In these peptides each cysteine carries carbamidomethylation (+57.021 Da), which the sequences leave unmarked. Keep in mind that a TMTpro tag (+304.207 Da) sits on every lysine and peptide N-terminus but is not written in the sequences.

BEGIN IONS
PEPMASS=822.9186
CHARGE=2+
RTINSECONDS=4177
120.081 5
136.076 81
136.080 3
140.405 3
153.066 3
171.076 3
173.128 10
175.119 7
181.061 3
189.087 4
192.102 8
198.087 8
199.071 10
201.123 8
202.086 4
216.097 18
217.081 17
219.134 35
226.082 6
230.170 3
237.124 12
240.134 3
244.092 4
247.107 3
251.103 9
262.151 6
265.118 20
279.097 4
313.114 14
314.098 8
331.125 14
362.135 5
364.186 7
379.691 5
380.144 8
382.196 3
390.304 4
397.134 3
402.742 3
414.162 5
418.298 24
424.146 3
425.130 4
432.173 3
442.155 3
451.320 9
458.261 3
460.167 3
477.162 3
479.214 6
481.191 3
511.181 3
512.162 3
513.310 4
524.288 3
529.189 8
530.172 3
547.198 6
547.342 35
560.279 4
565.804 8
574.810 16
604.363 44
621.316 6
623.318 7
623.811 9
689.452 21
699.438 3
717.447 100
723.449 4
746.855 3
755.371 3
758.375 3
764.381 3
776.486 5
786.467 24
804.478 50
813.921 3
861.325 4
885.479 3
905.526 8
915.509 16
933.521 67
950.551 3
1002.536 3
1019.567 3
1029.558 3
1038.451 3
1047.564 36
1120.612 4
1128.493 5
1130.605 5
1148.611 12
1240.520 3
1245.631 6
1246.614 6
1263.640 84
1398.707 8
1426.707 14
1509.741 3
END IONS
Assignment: LEGLSENTDYTV (prob. 99%)
Formula: C65[13C]7H114N14[15N]2O27
Monoisotopic mass: 1643.8215 Da
Error: +0.7 ppm
Matched intensity: 80%
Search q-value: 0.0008
Protein: Tenascin-R (Tnr, Q8BYI9)
Measured neutral mass: 1643.823 Da
Cleavage: one end was not made by the enzyme
Order not shown by the fragments: T11-V12
Fragment assignments: [(136.076, "immonium Y"), (189.087, "int SE-CO"), (198.087, "int NT-H2O"), (199.071, "int SE-H2O"), (201.123, "y2-H2O"), (216.097, "int NT"), (217.081, "int SE"), (219.134, "y2"), (226.082, "int EN-H2O"), (237.124, "int YT-CO"), (244.092, "int EN"), (247.107, "int YT-H2O"), (251.103, "int DY-CO"), (265.118, "int YT"), (279.097, "int DY"), (313.114, "int SEN-H2O"), (331.125, "int SEN"), (362.135, "int TDY-H2O"), (364.186, "y3-H2O"), (380.144, "int TDY"), (382.196, "y3"), (390.304, "a1"), (418.298, "b1"), (432.173, "int SENT"), (460.167, "int ENTD"), (479.214, "y4-H2O"), (481.191, "int TDYT"), (547.342, "b2"), (604.363, "b3"), (689.452, "a4"), (699.438, "b4-H2O"), (717.447, "b4"), (776.486, "a5"), (786.467, "b5-H2O"), (804.478, "b5"), (905.526, "a6"), (915.509, "b6-H2O"), (933.521, "b6"), (1019.567, "a7"), (1029.558, "b7-H2O"), (1047.564, "b7"), (1120.612, "a8"), (1130.605, "b8-H2O"), (1148.611, "b8"), (1245.631, "b9-H2O"), (1246.614, "b9-NH3"), (1263.640, "b9"), (1398.707, "a10"), (1426.707, "b10"), (1509.741, "b11-H2O")]

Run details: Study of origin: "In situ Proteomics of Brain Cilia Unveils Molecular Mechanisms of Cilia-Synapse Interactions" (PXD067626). Sample from Mus musculus. Experimental condition: extract: streptavidin-enriched biotinylated proteins; fraction: fraction 2. For digestion, trypsin was used. Which fragmentation method? HCD.